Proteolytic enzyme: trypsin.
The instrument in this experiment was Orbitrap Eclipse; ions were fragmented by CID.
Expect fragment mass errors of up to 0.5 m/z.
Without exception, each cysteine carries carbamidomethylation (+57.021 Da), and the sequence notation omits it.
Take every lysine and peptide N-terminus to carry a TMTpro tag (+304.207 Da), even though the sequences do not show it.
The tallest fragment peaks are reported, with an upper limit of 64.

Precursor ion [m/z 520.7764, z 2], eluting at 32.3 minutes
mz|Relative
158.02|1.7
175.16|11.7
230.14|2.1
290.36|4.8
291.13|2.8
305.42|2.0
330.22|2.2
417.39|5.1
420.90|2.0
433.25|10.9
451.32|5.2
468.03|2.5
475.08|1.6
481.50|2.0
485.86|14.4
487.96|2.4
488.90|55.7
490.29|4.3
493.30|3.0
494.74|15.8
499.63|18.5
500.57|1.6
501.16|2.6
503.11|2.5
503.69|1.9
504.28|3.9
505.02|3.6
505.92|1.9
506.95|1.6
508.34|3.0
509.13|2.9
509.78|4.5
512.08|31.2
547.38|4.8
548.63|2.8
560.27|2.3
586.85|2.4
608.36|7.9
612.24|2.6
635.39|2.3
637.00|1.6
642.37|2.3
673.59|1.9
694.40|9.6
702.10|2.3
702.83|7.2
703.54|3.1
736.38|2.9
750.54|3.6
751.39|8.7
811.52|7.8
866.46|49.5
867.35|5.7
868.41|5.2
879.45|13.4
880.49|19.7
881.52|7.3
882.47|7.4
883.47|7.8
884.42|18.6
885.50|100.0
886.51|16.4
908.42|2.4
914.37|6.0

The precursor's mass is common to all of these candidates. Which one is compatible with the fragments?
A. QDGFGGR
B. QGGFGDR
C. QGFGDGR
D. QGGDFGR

(B)
A count of matched b and y ions gives 6 for A, 9 for B, 7 for C and 6 for D.

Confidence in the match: 0.98
Assigned peaks: 175.16 (y1), 330.22 (y3-NH3), 433.25 (b1), 490.29 (b2), 512.08 (precursor-H2O²⁺), 547.38 (b3), 608.36 (y6), 694.40 (b4), 751.39 (b5), 866.46 (b6), 867.35 (b6 iso1)